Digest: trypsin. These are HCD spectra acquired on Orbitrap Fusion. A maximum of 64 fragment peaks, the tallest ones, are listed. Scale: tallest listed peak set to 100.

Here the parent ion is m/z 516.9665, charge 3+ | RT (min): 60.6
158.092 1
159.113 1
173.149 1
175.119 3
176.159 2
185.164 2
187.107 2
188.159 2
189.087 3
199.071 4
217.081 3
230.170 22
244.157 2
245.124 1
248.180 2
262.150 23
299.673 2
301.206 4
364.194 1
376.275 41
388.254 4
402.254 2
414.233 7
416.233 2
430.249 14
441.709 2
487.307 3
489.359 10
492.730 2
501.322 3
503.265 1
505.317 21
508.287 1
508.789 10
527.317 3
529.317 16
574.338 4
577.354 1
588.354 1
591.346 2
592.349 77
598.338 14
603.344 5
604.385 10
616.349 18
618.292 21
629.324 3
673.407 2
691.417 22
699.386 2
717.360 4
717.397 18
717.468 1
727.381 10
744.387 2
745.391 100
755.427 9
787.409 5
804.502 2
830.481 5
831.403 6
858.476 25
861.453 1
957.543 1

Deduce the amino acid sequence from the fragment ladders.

Precursor: m/z 516.9665; charge: 3+; neutral mass: 1547.878 Da.

Beginning at water plus a proton (19.018), read the y ions from the C-terminus:
y1 376.275: +357.257 = K(+229.16)
y2 505.317: +129.042 = E
y3 592.349: +87.032 = S
y4 691.417: +99.068 = V
y5 804.502: +113.085 = L/I
How far from the last y ion to MH+? 744.38 = a gap that this step does not resolve

Start at 1.007 (a proton) and follow the b series from the N-terminus:
b1 301.206: +300.199 = A with the terminal +229.16
b2 430.249: +129.043 = E
b3 529.317: +99.068 = V
b4 616.349: +87.032 = S
b5 745.391: +129.042 = E
b6 858.476: +113.085 = L/I
b7 957.543: +99.067 = V
Remainder from the last b ion to MH+ minus water: 573.33 = a gap that this step does not resolve

The peptide assignment is (tmt)-AEVSEIVSEK(tmt), for which the calculated mass is 1547.881 Da. The steps do not tell L from I, so the letters chosen there are not shown by the ladders.

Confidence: high, 99%
Peak assignments:
376.275  y1
505.317  y2
592.349  y3
691.417  y4
804.502  y5
301.206  b1
430.249  b2
529.317  b3
616.349  b4
745.391  b5
858.476  b6
957.543  b7
487.307  y2-H2O
244.157  y2-H2O++
574.338  y3-H2O
673.407  y4-H2O
598.338  b4-H2O
727.381  b5-H2O
402.254  a2
501.322  a3
588.354  a4
717.397  a5
830.481  a6
159.113  int VS-CO
187.107  int VS
189.087  int SE-CO
199.071  int SE-H2O
217.081  int SE
230.170  cleaved tag
Probable second peptide in the scan: (tmt)-ADSDVNIDLK(tmt) (3+, m/z 516.63): b2 416.233, y2 489.359, b3 503.265, y3 604.385, b4 618.292, b5 717.360, y4 717.468, b6 831.403